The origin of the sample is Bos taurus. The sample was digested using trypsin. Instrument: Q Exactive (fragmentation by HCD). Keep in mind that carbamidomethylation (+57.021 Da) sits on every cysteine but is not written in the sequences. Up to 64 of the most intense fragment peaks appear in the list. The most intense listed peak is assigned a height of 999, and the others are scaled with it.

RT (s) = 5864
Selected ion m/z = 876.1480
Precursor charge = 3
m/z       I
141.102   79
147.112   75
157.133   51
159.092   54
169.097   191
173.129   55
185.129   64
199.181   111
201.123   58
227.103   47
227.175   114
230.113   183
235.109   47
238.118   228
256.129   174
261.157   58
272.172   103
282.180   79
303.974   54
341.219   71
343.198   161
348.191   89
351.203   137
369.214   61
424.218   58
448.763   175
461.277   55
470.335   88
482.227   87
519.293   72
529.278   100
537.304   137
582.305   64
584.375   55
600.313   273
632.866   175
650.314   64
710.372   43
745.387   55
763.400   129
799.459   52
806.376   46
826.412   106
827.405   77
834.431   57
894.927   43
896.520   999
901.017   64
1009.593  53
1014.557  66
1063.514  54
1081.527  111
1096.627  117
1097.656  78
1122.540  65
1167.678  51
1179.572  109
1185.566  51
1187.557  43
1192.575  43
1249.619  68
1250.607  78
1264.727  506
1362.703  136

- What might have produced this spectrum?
  - TQLWAPEPGTPALPASLPSQNPILK (prob. 0.99)

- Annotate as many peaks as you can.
  896.52 y8, 1264.73 y12, 600.31 b5, 238.12 int. PGT-H2O, 169.10 int. AP, 230.11 b2, 448.76 y8²⁺, 632.87 y12²⁺, 256.13 int. PGT, 343.20 b3, 537.30 int. PGTPAL, 1362.70 b13, 1096.63 y10, 227.18 int. IL, 1081.53 b10, 199.18 int. IL-CO, 826.41 b7, 529.28 b4, 470.34 y4, 482.23 int. PEPGT, 141.10 int. AP-CO, 282.18 int. PAL, 147.11 y1, 1249.62 b12, 185.13 int. AL, 901.02 y18²⁺, 582.31 b5-H2O, 369.21 int. LPAS, 201.12 int. SL, 424.22 int. PGTPA, 584.38 y5, 173.13 int. SL-CO, 1063.51 b10-H2O, 159.09 W immonium, 1009.59 y9, 799.46 y7, 1167.68 y11, 157.13 int. AL-CO, 227.10 int. PE